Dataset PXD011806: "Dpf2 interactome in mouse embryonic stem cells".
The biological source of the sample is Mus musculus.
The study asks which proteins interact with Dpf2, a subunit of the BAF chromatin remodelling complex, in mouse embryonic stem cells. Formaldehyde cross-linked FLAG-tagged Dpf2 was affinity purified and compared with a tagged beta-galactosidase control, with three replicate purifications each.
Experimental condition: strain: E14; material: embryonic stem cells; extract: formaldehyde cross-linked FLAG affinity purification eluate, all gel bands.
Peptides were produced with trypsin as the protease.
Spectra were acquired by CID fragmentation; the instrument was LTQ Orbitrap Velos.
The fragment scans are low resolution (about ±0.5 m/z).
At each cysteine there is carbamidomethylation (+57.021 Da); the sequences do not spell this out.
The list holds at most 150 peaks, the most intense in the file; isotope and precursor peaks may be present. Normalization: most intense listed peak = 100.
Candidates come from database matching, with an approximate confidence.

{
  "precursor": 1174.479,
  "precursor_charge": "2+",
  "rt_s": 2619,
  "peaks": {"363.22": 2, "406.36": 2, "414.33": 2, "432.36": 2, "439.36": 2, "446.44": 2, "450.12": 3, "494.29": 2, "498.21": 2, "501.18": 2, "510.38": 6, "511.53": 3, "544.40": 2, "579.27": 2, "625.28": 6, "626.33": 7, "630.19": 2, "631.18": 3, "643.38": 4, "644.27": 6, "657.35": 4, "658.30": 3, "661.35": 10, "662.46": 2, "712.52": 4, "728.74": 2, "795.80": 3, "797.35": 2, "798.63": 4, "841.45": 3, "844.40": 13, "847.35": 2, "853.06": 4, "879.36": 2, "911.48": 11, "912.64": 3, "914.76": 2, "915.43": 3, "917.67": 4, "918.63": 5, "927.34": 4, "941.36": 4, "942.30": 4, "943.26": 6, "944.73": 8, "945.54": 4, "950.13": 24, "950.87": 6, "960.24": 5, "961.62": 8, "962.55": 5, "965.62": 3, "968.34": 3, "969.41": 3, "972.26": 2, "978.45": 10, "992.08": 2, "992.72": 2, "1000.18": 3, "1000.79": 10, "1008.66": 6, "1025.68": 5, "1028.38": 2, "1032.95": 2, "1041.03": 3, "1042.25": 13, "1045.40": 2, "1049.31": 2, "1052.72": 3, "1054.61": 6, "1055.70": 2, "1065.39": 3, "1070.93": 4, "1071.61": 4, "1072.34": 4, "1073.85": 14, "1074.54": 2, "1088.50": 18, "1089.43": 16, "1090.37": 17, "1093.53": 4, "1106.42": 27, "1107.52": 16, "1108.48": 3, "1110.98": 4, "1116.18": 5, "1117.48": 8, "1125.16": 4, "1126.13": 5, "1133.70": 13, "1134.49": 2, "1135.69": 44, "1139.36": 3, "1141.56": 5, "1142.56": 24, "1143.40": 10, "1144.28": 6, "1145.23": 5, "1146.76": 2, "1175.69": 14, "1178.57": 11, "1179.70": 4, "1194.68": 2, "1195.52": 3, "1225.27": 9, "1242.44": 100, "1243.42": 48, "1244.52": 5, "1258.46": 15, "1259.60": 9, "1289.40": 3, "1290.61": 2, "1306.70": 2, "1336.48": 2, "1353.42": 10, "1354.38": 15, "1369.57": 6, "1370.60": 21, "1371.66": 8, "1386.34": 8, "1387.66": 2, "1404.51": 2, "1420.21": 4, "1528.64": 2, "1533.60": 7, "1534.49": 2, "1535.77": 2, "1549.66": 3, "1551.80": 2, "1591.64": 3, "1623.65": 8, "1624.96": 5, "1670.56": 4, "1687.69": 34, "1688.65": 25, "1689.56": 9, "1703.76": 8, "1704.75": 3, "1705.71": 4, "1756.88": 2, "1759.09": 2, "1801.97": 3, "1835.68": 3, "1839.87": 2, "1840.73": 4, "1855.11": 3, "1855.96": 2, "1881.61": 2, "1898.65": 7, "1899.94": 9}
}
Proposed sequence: NSM(+15.99)TPNPGYQPSMNTSDMM(+15.99)GR (prob. 45%); NSM(+15.99)TPNPGYQPSMNTSDM(+15.99)MGR (prob. 45%); NSM(+15.99)TPNPGYQPSM(+15.99)NTSDMMGR (prob. 5%)
Protein's organism: Mus musculus
Identified fragments under the best match:
  450.12 b4
  510.38 y4
  511.53 y4 iso1
  625.28 y5
  644.27 b6-NH3
  661.35 b6
  662.46 b6 iso1
  797.35 b8-H2O
  844.40 y15++
  927.34 y8
  950.13 y17++
  978.45 b9
  1000.79 y18++
  1073.85 y19++
  1088.50 b10-H2O
  1106.42 b10
  1107.52 b10 iso1
  1117.48 y20++
  1242.44 y11
  1243.42 y11 iso1
  1290.61 b12
  1370.60 y12
  1371.66 y12 iso1
  1404.51 b13-NH3
  1533.60 y13
  1534.49 y13 iso1
  1535.77 b14
  1687.69 y15
  1688.65 y15 iso1
  1705.71 b16-H2O